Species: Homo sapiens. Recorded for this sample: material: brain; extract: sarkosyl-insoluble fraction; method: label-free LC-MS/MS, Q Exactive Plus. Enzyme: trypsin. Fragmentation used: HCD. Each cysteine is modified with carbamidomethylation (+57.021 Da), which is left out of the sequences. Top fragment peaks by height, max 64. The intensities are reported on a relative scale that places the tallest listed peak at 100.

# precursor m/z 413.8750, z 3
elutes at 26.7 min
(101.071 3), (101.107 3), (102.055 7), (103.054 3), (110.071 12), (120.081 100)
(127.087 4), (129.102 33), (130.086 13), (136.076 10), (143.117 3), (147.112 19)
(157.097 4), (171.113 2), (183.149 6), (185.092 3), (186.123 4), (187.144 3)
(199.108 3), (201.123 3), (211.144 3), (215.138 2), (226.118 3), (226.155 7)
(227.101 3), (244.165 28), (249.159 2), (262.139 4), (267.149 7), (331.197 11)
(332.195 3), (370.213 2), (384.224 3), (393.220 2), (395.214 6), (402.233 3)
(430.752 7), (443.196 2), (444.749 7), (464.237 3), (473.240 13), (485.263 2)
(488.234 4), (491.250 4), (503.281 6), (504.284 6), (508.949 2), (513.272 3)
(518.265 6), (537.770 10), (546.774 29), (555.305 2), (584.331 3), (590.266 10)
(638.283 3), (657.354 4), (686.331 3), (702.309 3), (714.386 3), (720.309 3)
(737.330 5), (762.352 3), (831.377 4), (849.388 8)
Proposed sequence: FFRNGDTASPK
How sure: 99%
Modifications: none
Precursor error: -1.0 ppm
Explained intensity: 63%
Cleavages seen: 7 of 10
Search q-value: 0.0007
Organism: Homo sapiens
Residues the ladder does not order: R3-D6
Fragment assignments:
- 101.107: imm. K
- 120.081: imm. F
- 129.102: y1-H2O+
- 130.086: y1-NH3+
- 147.112: y1+
- 157.097: y3-H2O++
- 185.092: internal SP
- 226.155: y2-H2O+
- 244.165: y2+
- 267.149: a2+
- 331.197: y3+
- 384.224: y4-H2O+
- 402.233: y4+
- 443.196: internal RNGD
- 464.237: y9-H2O++
- 473.240: y9++
- 503.281: y5+
- 537.770: y10-H2O++
- 546.774: y10++
- 720.309: b6-NH3+
- 737.330: b6+